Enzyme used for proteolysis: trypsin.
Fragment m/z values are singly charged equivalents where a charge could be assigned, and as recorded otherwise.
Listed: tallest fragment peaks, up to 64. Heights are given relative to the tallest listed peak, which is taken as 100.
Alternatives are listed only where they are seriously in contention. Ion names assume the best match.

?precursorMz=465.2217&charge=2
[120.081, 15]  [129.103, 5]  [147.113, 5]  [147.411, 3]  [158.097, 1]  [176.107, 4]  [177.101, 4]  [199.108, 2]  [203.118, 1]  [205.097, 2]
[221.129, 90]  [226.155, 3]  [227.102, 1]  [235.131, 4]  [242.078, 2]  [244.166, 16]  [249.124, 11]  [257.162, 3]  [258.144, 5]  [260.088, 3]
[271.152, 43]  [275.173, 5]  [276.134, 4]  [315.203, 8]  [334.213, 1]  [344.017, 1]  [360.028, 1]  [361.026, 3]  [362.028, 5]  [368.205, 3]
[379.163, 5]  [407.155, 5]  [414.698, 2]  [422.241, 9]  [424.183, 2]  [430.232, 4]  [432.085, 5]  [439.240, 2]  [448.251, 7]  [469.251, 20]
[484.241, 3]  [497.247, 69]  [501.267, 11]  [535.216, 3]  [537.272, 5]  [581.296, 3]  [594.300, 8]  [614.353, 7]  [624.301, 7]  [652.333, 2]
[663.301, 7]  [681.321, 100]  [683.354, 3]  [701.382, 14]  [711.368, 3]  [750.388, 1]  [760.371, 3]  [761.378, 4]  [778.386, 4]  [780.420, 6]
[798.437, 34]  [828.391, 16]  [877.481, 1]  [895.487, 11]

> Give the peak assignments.
120.081 (immonium F), 129.103 (y1-H2O), 147.113 (y1), 177.101 (FG-CO internal), 205.097 (FG internal), 221.129 (a2), 242.078 (GSD-H2O internal), 249.124 (b2), 257.162 (y2-H2O), 258.144 (y2-NH3), 260.088 (GSD internal), 275.173 (y2), 276.134 (FQ internal), 407.155 (FGSD internal), 414.698 (y7²⁺), 422.241 (y3), 537.272 (y4), 624.301 (y5), 681.321 (y6), 828.391 (y7)

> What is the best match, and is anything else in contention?
TFGSDFQK
Est. probability: 99%
Also possible: none found

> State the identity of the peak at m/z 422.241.
m/z 422.241: y3, the last 3 residues (FQK), charge 1+.

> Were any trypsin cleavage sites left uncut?
It has none.

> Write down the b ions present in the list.
b2.